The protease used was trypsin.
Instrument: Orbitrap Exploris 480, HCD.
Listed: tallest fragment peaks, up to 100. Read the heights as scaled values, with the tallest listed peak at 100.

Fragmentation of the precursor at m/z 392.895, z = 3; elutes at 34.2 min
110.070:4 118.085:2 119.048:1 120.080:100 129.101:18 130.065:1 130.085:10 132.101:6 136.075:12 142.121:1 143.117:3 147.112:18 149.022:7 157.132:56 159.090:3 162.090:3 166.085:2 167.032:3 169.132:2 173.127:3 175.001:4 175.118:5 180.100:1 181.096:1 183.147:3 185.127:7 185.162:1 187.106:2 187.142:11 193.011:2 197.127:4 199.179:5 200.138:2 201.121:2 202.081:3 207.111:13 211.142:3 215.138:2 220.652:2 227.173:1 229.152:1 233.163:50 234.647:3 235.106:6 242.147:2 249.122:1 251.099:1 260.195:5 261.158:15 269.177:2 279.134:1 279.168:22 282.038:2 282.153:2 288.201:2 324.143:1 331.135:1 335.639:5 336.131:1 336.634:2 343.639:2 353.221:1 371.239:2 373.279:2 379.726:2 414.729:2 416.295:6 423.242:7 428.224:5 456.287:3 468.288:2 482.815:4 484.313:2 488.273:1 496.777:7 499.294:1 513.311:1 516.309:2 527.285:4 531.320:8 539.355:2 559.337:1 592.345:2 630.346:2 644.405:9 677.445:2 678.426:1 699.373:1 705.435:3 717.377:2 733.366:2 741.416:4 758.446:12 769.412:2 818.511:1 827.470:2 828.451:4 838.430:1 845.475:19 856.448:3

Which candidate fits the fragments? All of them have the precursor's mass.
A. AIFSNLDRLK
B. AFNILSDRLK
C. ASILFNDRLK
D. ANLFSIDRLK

Option A. b and y ions matched in the spectrum: 11 for A, 4 for B, 4 for C and 5 for D.

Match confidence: almost certain
Matched peaks: 120.080 (immonium F), 129.101 (y1-H2O), 130.085 (y1-NH3), 147.112 (y1), 157.132 (a2), 185.127 (b2), 200.138 (y3-NH3 2+), 202.081 (int(SN)), 207.111 (int(FS-CO)), 233.163 (int(IF-CO)), 235.106 (int(FS)), 260.195 (y2), 261.158 (int(IF)), 379.726 (y6 2+), 414.729 (y7-NH3 2+), 416.295 (y3), 423.242 (y7 2+), 496.777 (y8 2+), 513.311 (y4-H2O), 531.320 (y4), 644.405 (y5), 741.416 (y6-NH3), 758.446 (y6), 827.470 (y7-H2O), 828.451 (y7-NH3), 845.475 (y7)